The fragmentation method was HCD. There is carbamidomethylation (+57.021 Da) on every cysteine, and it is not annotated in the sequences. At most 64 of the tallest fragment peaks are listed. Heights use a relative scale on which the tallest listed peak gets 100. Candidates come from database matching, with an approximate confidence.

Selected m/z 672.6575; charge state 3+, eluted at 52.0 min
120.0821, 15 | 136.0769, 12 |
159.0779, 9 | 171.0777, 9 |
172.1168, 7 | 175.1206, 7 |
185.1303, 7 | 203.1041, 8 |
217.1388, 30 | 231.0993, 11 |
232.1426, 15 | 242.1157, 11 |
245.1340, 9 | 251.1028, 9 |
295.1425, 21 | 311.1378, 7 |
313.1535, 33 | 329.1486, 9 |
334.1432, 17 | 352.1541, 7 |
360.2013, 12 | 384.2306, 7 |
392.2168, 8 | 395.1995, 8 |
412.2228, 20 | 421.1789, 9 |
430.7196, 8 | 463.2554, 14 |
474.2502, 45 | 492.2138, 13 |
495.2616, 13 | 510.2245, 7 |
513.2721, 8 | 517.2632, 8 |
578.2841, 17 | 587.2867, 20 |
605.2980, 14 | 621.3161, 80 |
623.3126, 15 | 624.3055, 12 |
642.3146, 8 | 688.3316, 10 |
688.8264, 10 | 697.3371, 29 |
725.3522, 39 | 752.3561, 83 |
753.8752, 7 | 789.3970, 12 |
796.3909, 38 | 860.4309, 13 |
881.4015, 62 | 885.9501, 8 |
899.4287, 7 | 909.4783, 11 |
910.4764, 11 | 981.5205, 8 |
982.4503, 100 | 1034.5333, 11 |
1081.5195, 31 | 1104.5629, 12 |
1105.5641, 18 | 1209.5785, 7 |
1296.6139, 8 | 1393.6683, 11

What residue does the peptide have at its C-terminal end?
Arginine, symbol R.

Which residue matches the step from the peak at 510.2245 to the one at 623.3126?
The interval measures 113.0881 and matches leucine or isoleucine (L/I), residue mass 113.0841.

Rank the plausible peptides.
ASTSYLPSQVTEMFNQGR (firm, 99%)

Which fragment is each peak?
120.08 = imm. F | 136.08 = imm. Y | 159.08 = b2 | 175.12 = y1 | 203.10 = internal TE-28 | 231.10 = internal TE | 232.14 = y2 | 242.12 = b3-18 | 251.10 = internal SY | 295.14 = internal PSQ-18 | 313.15 = internal PSQ | 329.15 = b4-18 | 334.14 = internal TSY-18 | 352.15 = internal TSY | 360.20 = y3 | 412.22 = internal PSQV | 474.25 = y4 | 492.21 = b5-18 | 510.22 = b5 | 513.27 = internal PSQVT | 605.30 = y10^2+ | 621.32 = y5 | 623.31 = b6 | 642.31 = internal PSQVTE | 688.33 = y12-18^2+ | 688.83 = y12-17^2+ | 697.34 = y12^2+ | 752.36 = y6 | 753.88 = y13^2+ | 881.40 = y7 | 982.45 = y8 | 1034.53 = b10 | 1081.52 = y9 | 1209.58 = y10 | 1296.61 = y11 | 1393.67 = y12
Likely interfering peptide: MIPAHDSPLAALAFDASGTK, charge 3, m/z 671.68; its peaks: 245.13 = b2 | 392.22 = y4 | 463.26 = y5 | 578.28 = y6 | 725.35 = y7 | 796.39 = y8 | 909.48 = y9 | 1104.56 = b11